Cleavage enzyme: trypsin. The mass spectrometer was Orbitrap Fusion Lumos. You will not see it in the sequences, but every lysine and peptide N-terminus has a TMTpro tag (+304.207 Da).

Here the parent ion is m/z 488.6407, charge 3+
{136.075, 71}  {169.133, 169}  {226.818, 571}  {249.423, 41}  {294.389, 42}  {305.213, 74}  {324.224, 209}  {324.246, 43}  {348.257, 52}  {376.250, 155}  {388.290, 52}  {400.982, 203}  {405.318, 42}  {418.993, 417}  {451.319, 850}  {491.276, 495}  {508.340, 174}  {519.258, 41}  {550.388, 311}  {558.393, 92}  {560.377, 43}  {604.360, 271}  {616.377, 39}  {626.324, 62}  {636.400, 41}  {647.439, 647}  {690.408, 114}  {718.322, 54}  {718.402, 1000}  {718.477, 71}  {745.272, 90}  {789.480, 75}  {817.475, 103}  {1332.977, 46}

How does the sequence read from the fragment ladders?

The neutral mass of the precursor (m/z 488.6407, 3+) is 1462.900 Da.

For the y series, read from the C-terminus and start from water plus a proton (19.018):
y1 451.319: +432.301 = K(+304.21)
y2 550.388: +99.069 = V
y3 647.439: +97.051 = P
The last y ion falls 816.47 short of MH+, which corresponds to unidentified residues

In the b series, reading runs from the N-terminus and begins at a proton (1.007):
b1 376.250: +375.243 = A with the terminal +304.21
b2 491.276: +115.026 = D
b3 604.360: +113.084 = L/I
b4 718.402: +114.042 = N
b5 817.475: +99.073 = V
Last b ion to MH+ minus water: 628.42 = unidentified residues

The matching sequence is ADLNVPVK, which has a calculated mass of 1462.900 Da. These steps cannot tell L from I.

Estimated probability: 0.99
Peaks accounted for:
| m/z | ion |
|---|---|
| 305.213 | intact tag |
| 324.224 | y3(2+) |
| 348.257 | a1 |
| 376.250 | b1 |
| 451.319 | y1 |
| 491.276 | b2 |
| 550.388 | y2 |
| 604.360 | b3 |
| 647.439 | y3 |
| 690.408 | a4 |
| 718.402 | b4 |
| 789.480 | a5 |
| 817.475 | b5 |